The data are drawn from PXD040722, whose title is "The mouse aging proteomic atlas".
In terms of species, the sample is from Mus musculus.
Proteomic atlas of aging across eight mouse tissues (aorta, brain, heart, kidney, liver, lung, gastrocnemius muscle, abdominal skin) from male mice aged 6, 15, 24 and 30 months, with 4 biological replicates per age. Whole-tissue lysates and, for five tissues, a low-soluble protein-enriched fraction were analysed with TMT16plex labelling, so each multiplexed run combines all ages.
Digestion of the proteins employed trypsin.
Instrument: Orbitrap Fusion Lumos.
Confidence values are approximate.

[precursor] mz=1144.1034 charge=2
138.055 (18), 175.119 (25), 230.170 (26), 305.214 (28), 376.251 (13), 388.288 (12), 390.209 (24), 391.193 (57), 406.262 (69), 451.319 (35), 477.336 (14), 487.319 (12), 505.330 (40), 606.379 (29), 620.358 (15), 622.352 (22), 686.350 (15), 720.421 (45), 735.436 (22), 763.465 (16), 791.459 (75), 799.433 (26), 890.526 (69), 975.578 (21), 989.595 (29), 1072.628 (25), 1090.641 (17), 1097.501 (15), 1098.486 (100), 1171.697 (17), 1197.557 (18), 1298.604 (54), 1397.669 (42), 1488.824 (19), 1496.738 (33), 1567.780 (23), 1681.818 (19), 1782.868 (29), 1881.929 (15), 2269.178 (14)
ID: (tmtpro)-TVTNAVVTVPAYFNDSQ(deam)R
Confidence: uncertain
Not ruled out: (tmtpro)-TVTNAVVTVPAYFN(deam)DSQR, outside chance
Protein match: Heat shock cognate 71 kDa protein (Hspa8, P63017)
Protein positions: 138-155
Protein's organism: Mus musculus
Annotated peaks, taking the likeliest candidate: y1 175.119, y3 391.193, y9 1098.486, y10 1197.557, y11 1298.604, y12 1397.669, y13 1496.738, y14 1567.780, y15 1681.818, y16 1782.868, y17 1881.929, b1 406.262, b2 505.330, b3 606.379, b4 720.421, b5 791.459, b6 890.526, b7 989.595, b8 1090.641, b2-H2O 487.319, b8-H2O 1072.628, b9-H2O 1171.697, a2 477.336, a5 763.465, intact tag 305.214